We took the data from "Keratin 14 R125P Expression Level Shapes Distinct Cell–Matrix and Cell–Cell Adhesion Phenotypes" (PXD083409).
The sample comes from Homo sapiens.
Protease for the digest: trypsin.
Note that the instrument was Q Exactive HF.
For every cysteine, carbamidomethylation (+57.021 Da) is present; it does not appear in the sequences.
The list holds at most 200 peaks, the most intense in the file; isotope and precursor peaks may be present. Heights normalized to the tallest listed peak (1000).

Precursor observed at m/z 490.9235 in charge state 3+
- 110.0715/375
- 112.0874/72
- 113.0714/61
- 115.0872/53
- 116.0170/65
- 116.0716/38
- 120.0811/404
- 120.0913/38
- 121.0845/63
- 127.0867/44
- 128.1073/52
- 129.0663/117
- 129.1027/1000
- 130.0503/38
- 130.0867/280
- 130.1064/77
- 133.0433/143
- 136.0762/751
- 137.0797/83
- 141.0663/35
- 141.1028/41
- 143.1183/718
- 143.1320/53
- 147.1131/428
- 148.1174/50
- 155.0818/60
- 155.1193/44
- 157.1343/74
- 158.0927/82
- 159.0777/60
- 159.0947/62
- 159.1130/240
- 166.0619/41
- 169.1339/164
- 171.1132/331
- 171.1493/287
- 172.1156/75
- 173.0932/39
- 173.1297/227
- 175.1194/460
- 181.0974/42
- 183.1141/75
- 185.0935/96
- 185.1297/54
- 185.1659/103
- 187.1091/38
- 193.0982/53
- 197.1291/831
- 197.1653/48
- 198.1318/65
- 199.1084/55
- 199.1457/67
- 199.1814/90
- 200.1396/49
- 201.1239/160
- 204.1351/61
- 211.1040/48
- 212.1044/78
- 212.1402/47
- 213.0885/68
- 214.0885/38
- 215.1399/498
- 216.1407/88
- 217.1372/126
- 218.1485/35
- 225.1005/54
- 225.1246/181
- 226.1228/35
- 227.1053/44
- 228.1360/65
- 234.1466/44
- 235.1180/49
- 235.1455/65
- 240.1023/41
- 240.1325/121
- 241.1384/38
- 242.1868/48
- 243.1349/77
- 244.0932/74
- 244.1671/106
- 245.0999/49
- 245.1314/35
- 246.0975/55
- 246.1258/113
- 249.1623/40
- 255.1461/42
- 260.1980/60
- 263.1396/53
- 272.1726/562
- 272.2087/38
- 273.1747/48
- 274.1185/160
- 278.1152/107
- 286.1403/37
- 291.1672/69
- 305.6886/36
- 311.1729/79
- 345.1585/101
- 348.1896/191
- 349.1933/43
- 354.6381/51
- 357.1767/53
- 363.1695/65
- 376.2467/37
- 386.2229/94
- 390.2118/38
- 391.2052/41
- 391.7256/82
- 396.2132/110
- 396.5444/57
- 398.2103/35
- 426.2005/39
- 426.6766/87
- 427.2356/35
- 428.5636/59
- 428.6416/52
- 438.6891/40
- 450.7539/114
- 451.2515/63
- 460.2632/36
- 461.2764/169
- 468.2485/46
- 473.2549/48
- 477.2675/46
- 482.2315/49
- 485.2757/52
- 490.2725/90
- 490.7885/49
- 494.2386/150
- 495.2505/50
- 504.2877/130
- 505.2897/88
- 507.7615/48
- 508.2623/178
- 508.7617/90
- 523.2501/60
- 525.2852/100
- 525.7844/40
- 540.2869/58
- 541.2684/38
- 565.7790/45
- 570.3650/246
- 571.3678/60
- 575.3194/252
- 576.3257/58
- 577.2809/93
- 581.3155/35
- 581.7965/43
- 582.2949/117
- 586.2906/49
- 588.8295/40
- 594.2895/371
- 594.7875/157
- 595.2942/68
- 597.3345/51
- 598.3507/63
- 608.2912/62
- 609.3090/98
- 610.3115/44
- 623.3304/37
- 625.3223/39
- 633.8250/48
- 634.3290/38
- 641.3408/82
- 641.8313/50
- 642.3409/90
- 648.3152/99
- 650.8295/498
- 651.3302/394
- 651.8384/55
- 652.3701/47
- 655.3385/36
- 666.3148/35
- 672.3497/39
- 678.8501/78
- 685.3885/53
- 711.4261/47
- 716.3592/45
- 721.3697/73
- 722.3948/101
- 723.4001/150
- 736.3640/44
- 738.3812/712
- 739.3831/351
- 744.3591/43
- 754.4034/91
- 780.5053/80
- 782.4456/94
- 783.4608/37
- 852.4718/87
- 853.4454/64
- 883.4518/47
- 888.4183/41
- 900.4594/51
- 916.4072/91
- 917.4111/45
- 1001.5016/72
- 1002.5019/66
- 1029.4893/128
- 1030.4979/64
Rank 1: AVLGDDEITREPR
P(correct): 0.99
Mods: none; Molecular formula: C61H103N19O23; Intensity explained: 20%; Bonds covered: 7 of 12; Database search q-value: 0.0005; Organism: Homo sapiens; Measured neutral mass: 1469.749 Da; Residues the ladder does not order: A1-V2, E7-E11
Explained peaks:
175.12	y(1)
272.17	y(2)
450.75	y(7)++
508.26	y(8)++
565.78	y(9)++
594.29	y(10)++
650.83	y(11)++
171.11	b(2)
158.09	y(1)-NH3
255.15	y(2)-NH3
540.29	y(4)-NH3
641.34	y(5)-NH3
143.12	a(2)
286.14	LGD internal
112.09	immonium R-NH3
172.12	b(2) iso1
273.17	y(2) iso1
451.25	y(7)++ iso1
508.76	y(8)++ iso1
594.79	y(10)++ iso1
595.29	y(10)++ iso2
651.33	y(11)++ iso1